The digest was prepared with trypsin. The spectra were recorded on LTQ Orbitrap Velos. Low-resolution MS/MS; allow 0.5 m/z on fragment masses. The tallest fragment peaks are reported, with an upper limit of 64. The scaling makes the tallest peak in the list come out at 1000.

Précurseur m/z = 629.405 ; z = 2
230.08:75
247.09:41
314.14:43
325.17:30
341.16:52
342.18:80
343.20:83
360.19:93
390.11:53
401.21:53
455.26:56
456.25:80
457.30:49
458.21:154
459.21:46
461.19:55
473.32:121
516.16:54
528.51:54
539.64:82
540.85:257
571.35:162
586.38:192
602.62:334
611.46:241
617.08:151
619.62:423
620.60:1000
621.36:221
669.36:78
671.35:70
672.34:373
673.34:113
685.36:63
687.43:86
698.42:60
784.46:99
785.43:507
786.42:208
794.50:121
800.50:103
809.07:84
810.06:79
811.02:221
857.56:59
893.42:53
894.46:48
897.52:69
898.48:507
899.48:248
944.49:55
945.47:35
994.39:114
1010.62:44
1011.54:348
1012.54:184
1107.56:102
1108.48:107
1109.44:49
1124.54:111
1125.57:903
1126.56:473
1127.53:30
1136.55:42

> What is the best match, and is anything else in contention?
K(+4.03)NILLTIGSYK(+4.03) [0.99]

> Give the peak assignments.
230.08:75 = b2-NH3
247.09:41 = b2
314.14:43 = y2
325.17:30 = none
341.16:52 = none
342.18:80 = b3-H2O
343.20:83 = b3-NH3
360.19:93 = b3
390.11:53 = none
401.21:53 = y3
455.26:56 = b4-H2O
456.25:80 = b4-NH3
457.30:49 = none
458.21:154 = y4
459.21:46 = y4 13C
461.19:55 = none
473.32:121 = b4
516.16:54 = none
528.51:54 = none
539.64:82 = none
540.85:257 = none
571.35:162 = y5
586.38:192 = b5
602.62:334 = none
611.46:241 = none
617.08:151 = none
619.62:423 = none
620.60:1000 = parent-H2O 2+
621.36:221 = none
669.36:78 = b6-H2O
671.35:70 = none
672.34:373 = y6
673.34:113 = y6 13C
685.36:63 = none
687.43:86 = b6
698.42:60 = none
784.46:99 = none
785.43:507 = y7
786.42:208 = y7 13C
794.50:121 = none
800.50:103 = b7
809.07:84 = none
810.06:79 = none
811.02:221 = none
857.56:59 = b8
893.42:53 = none
894.46:48 = none
897.52:69 = none
898.48:507 = y8
899.48:248 = y8 13C
944.49:55 = b9
945.47:35 = b9 13C
994.39:114 = none
1010.62:44 = none
1011.54:348 = y9
1012.54:184 = y9 13C
1107.56:102 = b10
1108.48:107 = none
1109.44:49 = none
1124.54:111 = none
1125.57:903 = y10
1126.56:473 = y10 13C
1127.53:30 = none
1136.55:42 = none